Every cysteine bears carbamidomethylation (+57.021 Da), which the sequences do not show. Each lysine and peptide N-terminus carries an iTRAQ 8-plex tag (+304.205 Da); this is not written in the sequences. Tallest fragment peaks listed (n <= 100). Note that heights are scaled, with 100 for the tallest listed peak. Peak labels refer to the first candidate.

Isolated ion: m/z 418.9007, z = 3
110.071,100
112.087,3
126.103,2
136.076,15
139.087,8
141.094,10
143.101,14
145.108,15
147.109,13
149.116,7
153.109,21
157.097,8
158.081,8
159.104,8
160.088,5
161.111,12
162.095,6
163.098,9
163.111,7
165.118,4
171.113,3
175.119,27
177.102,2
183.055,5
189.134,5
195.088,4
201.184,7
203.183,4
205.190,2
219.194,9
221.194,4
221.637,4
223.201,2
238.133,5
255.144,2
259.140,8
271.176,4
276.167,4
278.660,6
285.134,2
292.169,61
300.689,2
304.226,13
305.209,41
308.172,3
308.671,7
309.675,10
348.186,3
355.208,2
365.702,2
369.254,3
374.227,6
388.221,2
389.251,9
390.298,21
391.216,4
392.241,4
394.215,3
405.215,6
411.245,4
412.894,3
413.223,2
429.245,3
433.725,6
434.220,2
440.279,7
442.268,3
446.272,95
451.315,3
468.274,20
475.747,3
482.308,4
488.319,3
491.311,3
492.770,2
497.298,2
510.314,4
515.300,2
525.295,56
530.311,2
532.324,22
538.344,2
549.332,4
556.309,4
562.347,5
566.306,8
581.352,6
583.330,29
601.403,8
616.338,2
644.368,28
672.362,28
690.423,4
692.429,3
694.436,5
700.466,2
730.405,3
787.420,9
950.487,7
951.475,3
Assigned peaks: [(175.12, "y1 +R"), (276.17, "y2 +T"), (389.25, "y3 +L"), (446.27, "y4 +G"), (583.33, "y5 +H"), (292.17, "y5++"), (730.41, "y6 +F"), (365.70, "y6++"), (787.42, "y7 +G"), (394.22, "y7++"), (468.27, "b1 +Y"), (525.30, "b2 +G"), (672.36, "b3 +F"), (405.22, "b4++ +H"), (433.73, "b5++ +G"), (259.14, "y2-NH3"), (429.25, "y4-NH3"), (566.31, "y5-NH3"), (440.28, "a1"), (497.30, "a2"), (644.37, "a3"), (412.89, "precursor-H2O+++"), (413.22, "precursor-NH3+++"), (171.11, "int GL"), (195.09, "int HG"), (285.13, "int FH"), (308.17, "int HGL"), (110.07, "imm H"), (112.09, "imm R-NH3"), (136.08, "imm Y")]
Potential peptides:
- YGFHGLTR, very strong
PTMs: only the fixed ones | Theoretical neutral mass: 1253.6824 Da | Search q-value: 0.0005 | Protein match: Uncharacterized protein (PTTT1_LOCUS1775, A0A8J9RYQ9) | Position in protein: 83-90 | Taxon: Phaeodactylum tricornutum | Observed mass: 1253.680 Da

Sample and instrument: Sample from Phaeodactylum tricornutum. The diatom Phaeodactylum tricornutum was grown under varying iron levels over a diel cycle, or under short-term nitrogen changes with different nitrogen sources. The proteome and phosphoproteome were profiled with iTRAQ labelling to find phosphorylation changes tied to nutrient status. Recorded for this sample: material: cells. Digest: trypsin. What were the spectra measured on? LTQ Orbitrap Velos.